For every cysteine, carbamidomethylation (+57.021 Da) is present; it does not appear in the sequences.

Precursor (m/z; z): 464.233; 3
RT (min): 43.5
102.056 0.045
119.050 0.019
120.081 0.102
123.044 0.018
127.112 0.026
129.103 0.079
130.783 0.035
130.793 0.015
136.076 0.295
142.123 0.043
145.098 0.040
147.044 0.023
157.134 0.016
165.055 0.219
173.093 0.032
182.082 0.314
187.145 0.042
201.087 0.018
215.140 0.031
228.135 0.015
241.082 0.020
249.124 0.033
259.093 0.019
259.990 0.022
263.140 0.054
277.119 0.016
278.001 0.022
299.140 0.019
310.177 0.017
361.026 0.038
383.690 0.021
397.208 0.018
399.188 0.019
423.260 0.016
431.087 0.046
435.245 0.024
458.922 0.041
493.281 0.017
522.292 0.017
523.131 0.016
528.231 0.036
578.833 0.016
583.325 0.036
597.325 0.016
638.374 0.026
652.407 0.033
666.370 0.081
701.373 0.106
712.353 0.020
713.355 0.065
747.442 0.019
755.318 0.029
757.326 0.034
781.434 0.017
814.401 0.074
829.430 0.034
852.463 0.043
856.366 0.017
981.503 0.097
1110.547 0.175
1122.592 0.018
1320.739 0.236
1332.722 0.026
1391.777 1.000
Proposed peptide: KKYYPTAEEVY (high, 99%)
PTMs: none; Matched intensity: 29%; Bonds covered: 7 of 10; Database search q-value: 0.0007; Organism: Homo sapiens; Observed mass: 1389.677 Da; Stretches of unproven order: P5-T6
Peak identities: imm(E) at 102.056, b2^2 at 129.103, imm(Y) at 136.076, y1 at 182.082, y2-H2O at 263.140, internal PTAE at 399.188, internal PTAEE at 528.231, b4 at 583.325, b6 at 781.434, b7 at 852.463, b8 at 981.503, b9 at 1110.547

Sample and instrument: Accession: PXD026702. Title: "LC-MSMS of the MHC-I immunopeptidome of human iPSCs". organism=Homo sapiens. Enzyme field: none; sample not digested. Spectrometer: Q Exactive HF.